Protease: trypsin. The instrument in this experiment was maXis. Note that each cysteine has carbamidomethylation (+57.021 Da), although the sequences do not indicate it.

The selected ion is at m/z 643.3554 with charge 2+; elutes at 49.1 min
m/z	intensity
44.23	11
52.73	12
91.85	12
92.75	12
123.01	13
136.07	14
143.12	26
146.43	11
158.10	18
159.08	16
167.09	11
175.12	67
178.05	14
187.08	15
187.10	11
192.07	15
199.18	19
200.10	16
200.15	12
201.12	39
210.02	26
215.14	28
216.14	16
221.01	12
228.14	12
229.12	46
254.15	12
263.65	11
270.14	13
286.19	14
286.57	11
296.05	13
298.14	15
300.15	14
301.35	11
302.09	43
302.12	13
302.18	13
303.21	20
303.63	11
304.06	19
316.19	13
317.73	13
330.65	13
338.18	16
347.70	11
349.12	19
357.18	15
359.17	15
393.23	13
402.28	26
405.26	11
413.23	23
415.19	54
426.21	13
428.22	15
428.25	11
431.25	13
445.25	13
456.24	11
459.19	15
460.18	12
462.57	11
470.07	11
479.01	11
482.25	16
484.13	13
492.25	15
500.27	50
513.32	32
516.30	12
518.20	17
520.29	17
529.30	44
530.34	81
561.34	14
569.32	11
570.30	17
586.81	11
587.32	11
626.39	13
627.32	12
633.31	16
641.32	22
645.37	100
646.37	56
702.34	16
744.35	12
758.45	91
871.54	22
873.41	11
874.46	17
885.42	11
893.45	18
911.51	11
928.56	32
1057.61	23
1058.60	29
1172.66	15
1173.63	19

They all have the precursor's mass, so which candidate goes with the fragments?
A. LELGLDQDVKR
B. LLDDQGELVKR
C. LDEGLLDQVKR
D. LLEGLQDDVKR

Choice C (LDEGLLDQVKR). b and y ions that find a matching peak: 6 for A, 4 for B, 13 for C and 5 for D.

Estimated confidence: 99%
Explained peaks: 175.12 y1 +R, 303.21 y2 +K, 402.28 y3 +V, 530.34 y4 +Q, 645.37 y5 +D, 758.45 y6 +L, 871.54 y7 +L, 928.56 y8 +G, 1057.61 y9 +E, 529.30 y9^2, 586.81 y10^2 +D, 229.12 b2 +LD, 415.19 b4 +EG, 286.19 y2-NH3, 513.32 y4-NH3, 520.29 y9-H2O^2, 201.12 a2, 300.15 EGL internal, 587.32 y10^2+i